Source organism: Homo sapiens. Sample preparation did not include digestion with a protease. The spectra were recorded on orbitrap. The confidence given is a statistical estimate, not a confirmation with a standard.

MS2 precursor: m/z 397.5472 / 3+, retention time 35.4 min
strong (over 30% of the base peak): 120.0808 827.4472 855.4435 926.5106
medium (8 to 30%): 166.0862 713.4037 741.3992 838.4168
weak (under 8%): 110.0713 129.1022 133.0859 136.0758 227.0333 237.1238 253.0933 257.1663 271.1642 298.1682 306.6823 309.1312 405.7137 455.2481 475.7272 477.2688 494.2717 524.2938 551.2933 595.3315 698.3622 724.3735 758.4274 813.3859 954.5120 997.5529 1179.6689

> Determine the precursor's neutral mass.
Taking the proton mass 1.00728 off the m/z and then multiplying by 3 gives 1189.620 Da.

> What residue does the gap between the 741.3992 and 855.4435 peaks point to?
Gap 114.0443: asparagine (N), residue mass 114.0429.

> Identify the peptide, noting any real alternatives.
RVREAENVAF 99%

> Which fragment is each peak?
| m/z | ion |
|---|---|
| 166.0862 | y1 |
| 237.1238 | y2 |
| 271.1642 | b4^2 |
| 306.6823 | b5^2 |
| 741.3992 | b6 |
| 855.4435 | b7 |
| 954.5120 | b8 |
| 120.0808 | b2-NH3^2 |
| 524.2938 | b4-NH3 |
| 595.3315 | b5-NH3 |
| 298.1682 | b5-NH3^2 |
| 724.3735 | b6-NH3 |
| 838.4168 | b7-NH3 |
| 713.4037 | a6 |
| 827.4472 | a7 |
| 926.5106 | a8 |
Probably co-isolated: KLHDFGYRGV/3 at m/z 397.88, with b4 494.2717, y5 551.2933, b6 698.3622, y7 813.3859